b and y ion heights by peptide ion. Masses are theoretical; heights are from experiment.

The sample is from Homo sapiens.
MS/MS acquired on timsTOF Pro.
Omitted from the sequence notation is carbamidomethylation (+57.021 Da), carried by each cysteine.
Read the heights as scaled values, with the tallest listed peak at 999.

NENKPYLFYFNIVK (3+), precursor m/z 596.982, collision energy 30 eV
-----
244.0928;865 b(2)
473.3082;999 y(4)
486.2307;259 b(4)
583.2834;321 b(5)
585.2849;232 b(9)++
620.3766;714 y(5)
652.3579;687 y(10)++
746.3468;580 b(6)
773.4268;482 y(12)++
783.4399;945 y(6)
859.4308;839 b(7)
930.5084;330 y(7)
1006.4993;633 b(8)
1043.5924;678 y(8)
1303.7085;553 y(10)
-----

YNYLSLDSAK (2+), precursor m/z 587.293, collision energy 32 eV
-----
278.1135;750 b(2)
305.1819;339 y(3)
420.2089;270 y(4)
533.2930;390 y(5)
620.3250;530 y(6)
733.4091;999 y(7)
896.4724;660 y(8)
956.4360;314 b(8)
1010.5153;173 y(9)
-----

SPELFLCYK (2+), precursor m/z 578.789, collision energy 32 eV
-----
314.1347;968 b(3)
427.2187;728 b(4)
470.2068;718 y(3)
583.2908;718 y(4)
687.3712;895 b(6)
730.3593;999 y(5)
843.4433;708 y(6)
972.4859;479 y(7)
1069.5387;291 y(8)
-----

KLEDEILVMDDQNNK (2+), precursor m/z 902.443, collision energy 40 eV
-----
371.2289;686 b(3)
486.2558;664 b(4)
503.2572;413 y(4)
615.2985;385 b(5)
618.2842;458 y(5)
728.3825;296 b(6)
733.3111;642 y(6)
841.4666;329 b(7)
864.3516;999 y(7)
940.5350;195 b(8)
963.4200;999 y(8)
1071.5754;424 b(9)
1076.5040;123 y(9)
1186.6024;296 b(10)
1189.5881;234 y(10)
1301.6294;240 b(11)
1318.6307;262 y(11)
1429.6879;363 b(12)
1543.7308;391 b(13)
1562.7003;56 y(13)
-----

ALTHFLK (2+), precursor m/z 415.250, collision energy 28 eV
-----
407.2653;389 y(3)
423.2350;862 b(4)
544.3242;747 y(4)
645.3719;999 y(5)
683.3875;673 b(6)
758.4559;484 y(6)
-----